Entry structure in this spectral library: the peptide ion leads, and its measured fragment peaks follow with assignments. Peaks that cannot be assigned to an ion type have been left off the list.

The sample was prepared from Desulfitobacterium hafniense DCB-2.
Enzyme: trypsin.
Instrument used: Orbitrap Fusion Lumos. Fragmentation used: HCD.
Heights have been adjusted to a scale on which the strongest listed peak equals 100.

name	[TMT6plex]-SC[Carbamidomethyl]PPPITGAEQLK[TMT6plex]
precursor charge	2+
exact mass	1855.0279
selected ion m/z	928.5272
# m/z,INTENSITY,assignment
133.044,5,imm(C(cam))
167.119,10,int PP-CO
183.150,7,int PI-CO
195.114,12,int PP
211.145,7,int PI
230.171,95,whole tag
289.209,15,a1
308.198,9,int PPI
317.204,48,b1
355.145,6,int C[Carbamidomethyl]PP
376.277,50,y1
405.251,10,int PPPI
449.241,72,a2
459.224,11,b2-H2O
477.235,100,b2
489.362,23,y2
537.306,6,int PPITGA
574.289,20,b3
617.421,25,y3
641.885,11,y10²⁺
643.345,5,a4
671.340,5,b4
746.463,13,y4
817.500,8,y5
853.486,5,a6
874.522,22,y6
881.478,9,b6
975.571,28,y7
976.571,29,y7+i
1185.706,28,y9
1186.710,37,y9+i
1282.758,20,y10
1379.811,14,y11
$$$$
Chance of being right: 0.99

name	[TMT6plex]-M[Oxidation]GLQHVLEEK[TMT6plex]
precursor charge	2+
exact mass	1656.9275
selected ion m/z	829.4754
# m/z,INTENSITY,assignment
110.072,10,imm(H)
230.171,72,whole tag
370.230,11,b2-CH4SO
376.277,25,y1
377.208,5,b1
434.229,4,b2
483.316,20,b3-CH4SO
505.321,24,y2
547.316,3,b3
611.374,34,b4-CH4SO
634.364,23,y3
675.374,8,b4
747.448,46,y4
748.434,33,b5-CH4SO
797.476,100,precursor-CH4SO²⁺
846.517,30,y5
847.503,27,b6-CH4SO
960.586,11,b7-CH4SO
983.577,28,y6
1089.631,15,b8-CH4SO
1093.625,3,y7-H2O
1094.607,4,y7-NH3
1111.637,8,y7
1218.672,12,b9-CH4SO
1281.740,9,y9
$$$$
Chance of being right: 0.99

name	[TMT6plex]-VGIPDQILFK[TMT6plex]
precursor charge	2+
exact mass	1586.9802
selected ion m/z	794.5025
# m/z,INTENSITY,assignment
230.171,80,whole tag
301.245,23,a1
329.240,28,b1
341.147,35,int PDQ
376.278,38,y1
386.263,100,b2
454.232,17,int IPDQ
471.352,56,a3
499.347,68,b3
523.347,48,y2
567.316,6,int PDQIL
636.432,30,y3
711.427,28,b5
749.517,16,y4
839.488,28,b6
860.551,9,y5-NH3
877.575,22,y5
924.577,6,a7
952.572,10,b7
1065.656,11,b8
1089.656,89,y7
1212.722,4,b9
1259.761,13,y9
$$$$
Chance of being right: 0.99

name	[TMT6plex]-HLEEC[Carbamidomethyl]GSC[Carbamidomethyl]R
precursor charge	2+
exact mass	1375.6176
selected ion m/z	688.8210
# m/z,INTENSITY,assignment
110.072,15,imm(H)
112.087,7,imm(R-NH3)
133.044,13,imm(C(cam))
175.120,27,y1
230.171,100,whole tag
305.094,11,int C[Carbamidomethyl]GS
318.124,14,y2-NH3
335.151,9,y2
339.236,23,a1
367.231,45,b1
405.158,8,y3-NH3
452.322,7,a2
462.179,13,y4-NH3
479.206,12,y4
480.317,29,b2
512.742,12,b7-H2O²⁺
609.358,20,b3
622.209,11,y5-NH3
639.236,37,y5
679.813,12,precursor-H2O²⁺
710.407,8,a4
738.403,31,b4
768.279,34,y6
870.442,10,a5
879.316,7,y7-H2O
897.322,31,y7
898.435,11,b5
955.453,11,b6
1010.408,74,y8
1014.494,10,a7
1042.487,8,b7
$$$$
Chance of being right: 0.99

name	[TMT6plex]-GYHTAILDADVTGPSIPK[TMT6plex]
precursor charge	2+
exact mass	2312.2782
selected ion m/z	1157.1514
# m/z,INTENSITY,assignment
110.072,2,imm(H)
224.104,2,int GPS-H2O
230.171,21,whole tag
239.115,3,int HT
242.114,2,int GPS
287.192,9,b1
302.099,2,int DAD
310.151,2,int HTA
376.277,13,y1
415.183,4,int LDAD
422.262,12,a2
450.257,19,b2
473.330,100,y2
559.321,11,a3
586.323,2,b9²⁺
586.413,3,y3
587.315,26,b3
634.829,2,b10-H2O²⁺
643.834,12,b10²⁺
660.368,6,a4
670.355,5,b4-H2O
688.364,19,b4
731.407,5,a5
741.391,5,b5-H2O
759.401,36,b5
770.499,9,y5
827.521,9,y6
844.490,9,a6
872.485,21,b6
928.569,7,y7
985.569,10,b7
1027.635,5,y8
1082.586,3,b8-H2O
1100.597,23,b8
1171.634,4,b9
1213.703,3,y10
1268.649,5,b10-H2O
1286.660,26,b10
1357.731,2,a11
1385.729,5,b11
1468.762,2,b12-H2O
1486.777,3,b12
1543.794,2,b13
$$$$
Chance of being right: 0.99